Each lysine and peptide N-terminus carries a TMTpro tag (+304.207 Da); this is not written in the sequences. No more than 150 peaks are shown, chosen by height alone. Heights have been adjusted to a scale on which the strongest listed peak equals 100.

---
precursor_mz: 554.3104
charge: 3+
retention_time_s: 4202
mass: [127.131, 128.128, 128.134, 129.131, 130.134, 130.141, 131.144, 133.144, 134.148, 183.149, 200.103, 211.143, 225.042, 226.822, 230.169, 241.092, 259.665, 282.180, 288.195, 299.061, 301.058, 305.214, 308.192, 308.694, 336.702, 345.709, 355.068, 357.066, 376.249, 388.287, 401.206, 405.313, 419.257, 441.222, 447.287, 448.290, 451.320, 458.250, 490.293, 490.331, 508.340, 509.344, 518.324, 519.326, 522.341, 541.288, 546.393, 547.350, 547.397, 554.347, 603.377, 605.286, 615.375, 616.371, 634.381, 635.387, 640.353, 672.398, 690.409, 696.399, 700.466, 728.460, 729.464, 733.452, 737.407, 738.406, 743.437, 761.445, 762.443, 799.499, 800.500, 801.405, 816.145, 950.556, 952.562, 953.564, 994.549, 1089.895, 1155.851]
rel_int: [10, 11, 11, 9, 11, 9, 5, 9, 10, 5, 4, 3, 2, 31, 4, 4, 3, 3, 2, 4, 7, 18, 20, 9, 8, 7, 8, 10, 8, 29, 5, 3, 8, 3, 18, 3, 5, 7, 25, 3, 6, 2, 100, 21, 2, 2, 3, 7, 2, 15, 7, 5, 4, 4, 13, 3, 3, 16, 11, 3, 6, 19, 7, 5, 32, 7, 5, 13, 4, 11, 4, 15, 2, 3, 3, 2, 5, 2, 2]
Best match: NAISAVPVM(ox)PWR (confidence 0.99)
PTMs: oxidation on M9
Molecular formula: C69[13C]7H122N18[15N]2O19S
Intensity explained: 38%
Cleavages seen: 8 of 11
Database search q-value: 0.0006
Observed mass: 1659.909 Da
Residues the ladder does not order: P7-V8, P10-R12
Ion assignments:
127.131  reporter ion
128.128  reporter ion
128.134  reporter ion
129.131  reporter ion
130.134  reporter ion
130.141  reporter ion
131.144  reporter ion
133.144  reporter ion
134.148  reporter ion
305.214  cleaved tag
401.206  y6++
419.257  b1
441.222  y3-NH3
458.250  y3
490.293  b2
541.288  y4-CH4SO
603.377  b3
605.286  y4
640.353  y5-CH4SO
672.398  b4-H2O
690.409  b4
733.452  a5
737.407  y6-CH4SO
738.406  y6-CH4SO iso1
743.437  b5-H2O
761.445  b5
762.443  b5 iso1
801.405  y6
994.549  y9-CH4SO

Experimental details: Cleaved with trypsin. The mass spectrometer used for acquisition was Orbitrap Fusion Lumos.